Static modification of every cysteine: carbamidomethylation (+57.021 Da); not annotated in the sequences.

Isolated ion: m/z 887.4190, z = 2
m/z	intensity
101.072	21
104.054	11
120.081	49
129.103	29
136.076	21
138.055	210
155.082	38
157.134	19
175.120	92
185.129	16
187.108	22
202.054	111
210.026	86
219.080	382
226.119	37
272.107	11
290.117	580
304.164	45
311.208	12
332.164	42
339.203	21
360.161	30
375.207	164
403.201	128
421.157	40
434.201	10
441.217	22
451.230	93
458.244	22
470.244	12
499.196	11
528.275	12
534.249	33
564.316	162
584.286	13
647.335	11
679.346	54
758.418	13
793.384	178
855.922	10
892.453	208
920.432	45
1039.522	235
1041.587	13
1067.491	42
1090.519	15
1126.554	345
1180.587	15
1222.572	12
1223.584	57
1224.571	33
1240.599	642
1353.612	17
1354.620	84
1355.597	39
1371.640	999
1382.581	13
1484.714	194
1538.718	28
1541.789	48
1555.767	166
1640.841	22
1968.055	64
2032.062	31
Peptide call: AM[+15.9949]AIMNSFVNDIFER
How sure: almost certain, 99%
Modified residues: oxidation on M2; Calculated monoisotopic mass: 1772.8226 Da; Precursor mass error: +0.5 ppm; Share of listed intensity explained: 81%; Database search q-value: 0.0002; From protein: Histone H2B (ACA1_265860, L8H4F8); Protein positions: 87-101; Residues whose order the peaks leave open: A1-M2
Explained peaks:
175.120  y(1)
304.164  y(2)
451.230  y(3)
564.316  y(4)
679.346  y(5)
793.384  y(6)
892.453  y(7)
1039.522  y(8)
1126.554  y(9)
1240.599  y(10)
1371.640  y(11)
1484.714  y(12)
1555.767  y(13)
219.080  b(2)
290.117  b(3)
403.201  b(4)
434.201  y(3)-NH3
1354.620  y(11)-NH3
155.082  b(2)-CH4SO
226.119  b(3)-CH4SO
272.107  b(3)-H2O
339.203  b(4)-CH4SO
470.244  b(5)-CH4SO
584.286  b(6)-CH4SO
375.207  a(4)
157.134  AI-CO internal
185.129  AI internal
332.164  M[+15.9949]AI internal
104.054  imm M
120.081  imm F

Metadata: Material from Acanthamoeba castellanii str. Neff was analysed. Cysts bead-beaten, cyst walls purified on Percoll gradient and membrane filtration, reduced, alkylated, trypsin or chymotrypsin digestion; C18 nanoUPLC, 2-40% ACN gradient 40 or 90 min, Q Exactive or Q Exactive HF, data-dependent. The sample: strain: Neff; material: purified mature cyst walls. The digest was prepared with trypsin.